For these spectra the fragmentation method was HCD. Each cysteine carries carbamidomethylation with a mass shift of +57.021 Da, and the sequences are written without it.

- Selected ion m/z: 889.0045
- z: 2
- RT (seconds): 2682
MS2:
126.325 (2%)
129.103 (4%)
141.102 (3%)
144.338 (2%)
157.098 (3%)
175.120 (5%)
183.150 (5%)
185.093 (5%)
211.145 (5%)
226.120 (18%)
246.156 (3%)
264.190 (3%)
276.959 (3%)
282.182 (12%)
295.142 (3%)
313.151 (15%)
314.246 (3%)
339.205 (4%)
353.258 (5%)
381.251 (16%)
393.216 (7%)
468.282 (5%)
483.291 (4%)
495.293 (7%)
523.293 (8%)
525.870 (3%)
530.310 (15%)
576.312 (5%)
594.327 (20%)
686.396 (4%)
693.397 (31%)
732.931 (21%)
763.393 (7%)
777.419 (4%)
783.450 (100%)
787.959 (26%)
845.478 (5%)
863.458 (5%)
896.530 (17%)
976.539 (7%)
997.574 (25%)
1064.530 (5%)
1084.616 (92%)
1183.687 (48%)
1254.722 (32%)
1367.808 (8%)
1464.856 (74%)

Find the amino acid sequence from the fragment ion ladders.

The precursor ion (m/z 889.0045, charge 2+) has a neutral mass of 1775.994 Da.

y series, read from the C-terminus, beginning at water plus a proton (19.018):
y1 175.120: +156.102 = R
y2 246.156: +71.036 = A
y ion 530.310: +284.154 = perhaps Q + R (order unknown)
y ion 686.396: +156.086 = perhaps R, or G + V (order unknown)
y ion 783.450: +97.054 = P
y ion 896.530: +113.080 = L/I
y ion 997.574: +101.044 = T
y ion 1084.616: +87.042 = S
y ion 1183.687: +99.071 = V
y ion 1254.722: +71.035 = A
y ion 1367.808: +113.086 = L/I
y ion 1464.856: +97.048 = P
From the final y ion to the full peptide (MH+): 312.15 = a stretch of undetermined residues

The b ions, taken from the N-terminus, build up from a proton (1.007):
b2 185.093: +184.086 = perhaps P + S (order unknown)
b3 313.151: +128.058 = Q
b5 523.293: +210.142 = perhaps L/I + P (order unknown)
b6 594.327: +71.034 = A
b7 693.397: +99.070 = V

Result: <184.086>QPLAVSTLP<156.086><284.154>AR, incomplete where a mass is shown. Each L may be isoleucine.

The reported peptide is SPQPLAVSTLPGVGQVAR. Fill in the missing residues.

184.086: SP, 184.085 by calculation
156.086: GV, 156.090 by calculation
284.154: GQV, 284.148 by calculation
Total: 1775.989 Da calculated, 1775.994 Da from the precursor.

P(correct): 99%
Annotation: 157.098 a2, 175.120 y1, 183.150 int PL-28, 185.093 b2, 211.145 int PL, 226.120 int PQ, 246.156 y2, 282.182 int PLA, 295.142 b3-18, 313.151 b3, 339.205 int QPL, 381.251 int PLAV, 468.282 int PLAVS, 495.293 a5, 523.293 b5, 530.310 y5, 576.312 b6-18, 594.327 b6, 686.396 y7, 693.397 b7, 732.931 y15^2+, 763.393 b8-17, 783.450 y8, 787.959 y16-18^2+, 845.478 y17^2+, 863.458 b9-18, 896.530 y9, 976.539 b10-18, 997.574 y10, 1084.616 y11, 1183.687 y12, 1254.722 y13, 1367.808 y14, 1464.856 y15